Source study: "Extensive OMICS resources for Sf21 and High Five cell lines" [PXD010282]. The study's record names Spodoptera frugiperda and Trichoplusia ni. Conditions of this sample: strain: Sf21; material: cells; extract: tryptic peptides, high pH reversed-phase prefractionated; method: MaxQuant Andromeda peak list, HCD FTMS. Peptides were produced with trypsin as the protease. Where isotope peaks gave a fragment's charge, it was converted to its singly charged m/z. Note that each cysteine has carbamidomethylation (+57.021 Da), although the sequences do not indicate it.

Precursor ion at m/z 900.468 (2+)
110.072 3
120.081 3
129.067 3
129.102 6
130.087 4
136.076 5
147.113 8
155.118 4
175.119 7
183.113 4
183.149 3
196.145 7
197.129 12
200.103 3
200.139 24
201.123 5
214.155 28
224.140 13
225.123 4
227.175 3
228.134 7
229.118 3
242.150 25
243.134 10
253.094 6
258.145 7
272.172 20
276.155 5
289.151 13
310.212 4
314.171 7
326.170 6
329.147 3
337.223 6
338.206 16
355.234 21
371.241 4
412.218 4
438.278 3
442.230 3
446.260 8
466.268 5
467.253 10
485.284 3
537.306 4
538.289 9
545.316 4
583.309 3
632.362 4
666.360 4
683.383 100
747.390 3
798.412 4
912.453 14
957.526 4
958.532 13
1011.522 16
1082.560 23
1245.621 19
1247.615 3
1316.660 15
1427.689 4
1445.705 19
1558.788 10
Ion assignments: y1 +R (175.119) | y2 +P (272.172) | y3 +V (371.241) | y4 +N (485.284) | y6 +PT (683.383) | y7 +D (798.412) | y8 +N (912.453) | y9 +V (1011.522) | y10 +A (1082.560) | y11 +Y (1245.621) | y12 +A (1316.660) | y13 +E (1445.705) | y14 +I (1558.788) | b2 +QL (242.150) | b3 +I (355.234) | y6-NH3 (666.360) | y13-H2O (1427.689) | b2-H2O (224.140) | b2-NH3 (225.123) | b3-H2O (337.223) | b3-NH3 (338.206) | b4-H2O (466.268) | b4-NH3 (467.253) | b5-H2O (537.306) | b5-NH3 (538.289) | a2 (214.155) | internal VP (197.129) | internal LI (227.175) | internal IE (243.134) | internal IEA (314.171) | internal VND (329.147) | internal PTNV (412.218) | Y immonium (136.076)
Best hit: QLIEAYAVNDPTNVPR, 0.99
Theoretical neutral mass: 1798.9214 Da; Cleavages seen: 13 of 15; Order not shown by the fragments: Q1-L2, P11-T12